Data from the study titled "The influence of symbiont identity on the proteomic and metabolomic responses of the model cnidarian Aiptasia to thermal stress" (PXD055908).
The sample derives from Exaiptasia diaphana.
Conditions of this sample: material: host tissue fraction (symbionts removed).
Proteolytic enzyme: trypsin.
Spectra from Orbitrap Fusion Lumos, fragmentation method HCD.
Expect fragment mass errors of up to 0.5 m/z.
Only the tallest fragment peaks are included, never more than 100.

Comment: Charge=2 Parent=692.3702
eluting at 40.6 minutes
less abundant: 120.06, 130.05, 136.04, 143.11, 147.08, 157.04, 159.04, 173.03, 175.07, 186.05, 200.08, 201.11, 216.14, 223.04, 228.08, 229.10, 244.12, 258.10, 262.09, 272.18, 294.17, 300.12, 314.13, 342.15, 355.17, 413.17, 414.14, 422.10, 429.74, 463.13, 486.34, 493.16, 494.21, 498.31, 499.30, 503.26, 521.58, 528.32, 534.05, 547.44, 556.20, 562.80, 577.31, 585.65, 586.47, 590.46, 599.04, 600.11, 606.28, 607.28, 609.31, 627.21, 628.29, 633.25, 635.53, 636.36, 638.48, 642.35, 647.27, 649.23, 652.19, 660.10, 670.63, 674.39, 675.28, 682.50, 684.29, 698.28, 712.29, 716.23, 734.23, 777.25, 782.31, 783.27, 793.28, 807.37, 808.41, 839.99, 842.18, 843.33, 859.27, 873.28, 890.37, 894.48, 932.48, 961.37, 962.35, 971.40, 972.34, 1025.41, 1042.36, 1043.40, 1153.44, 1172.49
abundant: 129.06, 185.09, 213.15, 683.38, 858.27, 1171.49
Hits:
1. LVEALC(cam)AEHTIK (0.99)
Monoisotopic mass: 1382.7228 Da | Explained intensity: 40% | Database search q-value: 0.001 | From protein: 40S ribosomal protein S12 (A0A913WST4) | Taxon: Exaiptasia diaphana | Measured neutral mass: 1382.726 Da
Interpreted peaks:
185.09  a2
213.15  b2
129.06  y1-H2O
858.27  y7
683.38  prec-H2O(2+)
1171.49  y10
1042.36  y9
1172.49  y10+i
971.40  y8
147.08  y1
859.27  y7+i
698.28  y6
1043.40  y9+i
498.31  y4 or a5
972.34  y8+i
342.15  b3
413.17  b4
627.21  y5
486.34  y8(2+)
429.74  y7(2+)
1153.44  y10-H2O
1025.41  y9-NH3
314.13  a3